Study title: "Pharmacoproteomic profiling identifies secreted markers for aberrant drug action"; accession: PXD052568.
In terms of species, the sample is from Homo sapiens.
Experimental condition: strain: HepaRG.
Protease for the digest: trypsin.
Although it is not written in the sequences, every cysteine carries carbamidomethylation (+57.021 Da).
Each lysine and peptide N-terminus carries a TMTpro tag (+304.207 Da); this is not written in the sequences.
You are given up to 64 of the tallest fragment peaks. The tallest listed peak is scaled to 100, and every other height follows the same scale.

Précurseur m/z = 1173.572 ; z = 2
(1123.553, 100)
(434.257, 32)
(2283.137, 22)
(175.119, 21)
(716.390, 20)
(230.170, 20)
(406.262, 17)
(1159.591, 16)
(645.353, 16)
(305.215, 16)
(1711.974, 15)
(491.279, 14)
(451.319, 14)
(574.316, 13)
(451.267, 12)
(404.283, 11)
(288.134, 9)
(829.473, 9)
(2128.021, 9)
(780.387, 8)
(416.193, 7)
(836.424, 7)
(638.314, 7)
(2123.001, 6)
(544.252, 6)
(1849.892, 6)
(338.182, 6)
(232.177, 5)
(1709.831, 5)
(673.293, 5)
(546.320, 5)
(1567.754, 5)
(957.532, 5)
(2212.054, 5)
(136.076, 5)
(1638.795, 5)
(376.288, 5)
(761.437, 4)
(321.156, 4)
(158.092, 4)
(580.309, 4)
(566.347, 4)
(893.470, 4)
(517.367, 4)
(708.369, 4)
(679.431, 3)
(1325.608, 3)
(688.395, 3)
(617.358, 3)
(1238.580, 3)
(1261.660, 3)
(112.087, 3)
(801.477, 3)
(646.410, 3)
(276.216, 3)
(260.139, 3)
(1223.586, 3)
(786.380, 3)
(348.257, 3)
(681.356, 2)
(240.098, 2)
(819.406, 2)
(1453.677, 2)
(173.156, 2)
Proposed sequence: EGM[+15.9949]AALQSDPW[+3.9949]QQELYR
How sure: 90%
Mods: oxidation on M3 and oxidation to kynurenine on W11; Elemental formula: C95[13C]7H157N25[15N]2O34S; Calculated monoisotopic mass: 2345.1283 Da; Share of listed intensity explained: 69%; Cleavages seen: 15 of 16; From protein: Very long-chain specific acyl-CoA dehydrogenase, mitochondrial (ACADVL, P49748); Residues: 616-632; Order taken from the database: P10-W11
Assigned peaks: 112.087 imm. R-17, 136.076 imm. Y, 158.092 y_1-17, 175.119 y_1, 260.139 int(PW[+3.9949]-28), 288.134 int(PW[+3.9949]), 305.215 whole tag, 321.156 y_2-17, 338.182 y_2, 406.262 a_1, 416.193 int(PW[+3.9949]Q), 434.257 b_1, 451.267 y_3, 491.279 b_2, 544.252 int(PW[+3.9949]QQ), 574.316 b_3-64, 580.309 y_4, 638.314 b_3, 645.353 b_4-64, 673.293 int(PW[+3.9949]QQE), 708.369 y_5, 716.390 b_5-64, 780.387 b_5, 786.380 int(PW[+3.9949]QQEL), 819.406 y_13(2+), 829.473 b_6-64, 836.424 y_6, 893.470 b_6, 957.532 b_7-64, 1123.553 y_8, 1159.591 b_9-64, 1223.586 b_9, 1238.580 y_9, 1325.608 y_10, 1453.677 y_11